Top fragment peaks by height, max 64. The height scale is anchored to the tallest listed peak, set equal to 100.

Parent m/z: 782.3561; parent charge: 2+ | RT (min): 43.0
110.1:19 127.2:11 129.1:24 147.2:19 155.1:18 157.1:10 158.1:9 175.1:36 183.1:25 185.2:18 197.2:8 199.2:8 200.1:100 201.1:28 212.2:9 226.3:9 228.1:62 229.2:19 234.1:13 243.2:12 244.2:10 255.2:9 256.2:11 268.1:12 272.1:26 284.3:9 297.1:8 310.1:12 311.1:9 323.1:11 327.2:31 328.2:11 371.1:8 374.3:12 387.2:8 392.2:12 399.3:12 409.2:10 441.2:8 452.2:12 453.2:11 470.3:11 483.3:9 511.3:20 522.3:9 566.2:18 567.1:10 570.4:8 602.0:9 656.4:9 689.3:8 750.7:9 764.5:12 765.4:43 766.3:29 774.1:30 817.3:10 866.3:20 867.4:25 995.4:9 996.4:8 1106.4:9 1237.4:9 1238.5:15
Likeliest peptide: NLVNQEGNENW[Dioxidation]SK
Certainty: 90%
PTMs: dioxidation on W11; Molecular formula: C64H98N20O26; Calculated mass: 1562.6961 Da; Mass error: +1.0 ppm; Explained intensity: 33%; Precursor neutral mass: 1562.698 Da; Order not shown by the fragments: N1-L2, G7-E9
Peak labels: 129.1 y1-H2O, 147.2 y1, 200.1 a2, 228.1 b2, 234.1 y2, 310.1 b3-NH3, 327.2 b3, 441.2 b4, 452.2 y3, 566.2 y4, 866.3 y7, 995.4 y8, 1106.4 y9-NH3, 1237.4 y10

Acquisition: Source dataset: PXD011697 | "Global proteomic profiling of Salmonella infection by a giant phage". This sample is of Salmonella phage SPN3US origin. Sample conditions: material: cells; medium: M9CA medium with glucose. The digestion used trypsin. MS instrument: Orbitrap Fusion Lumos. Fragment m/z values are accurate only to about 0.5.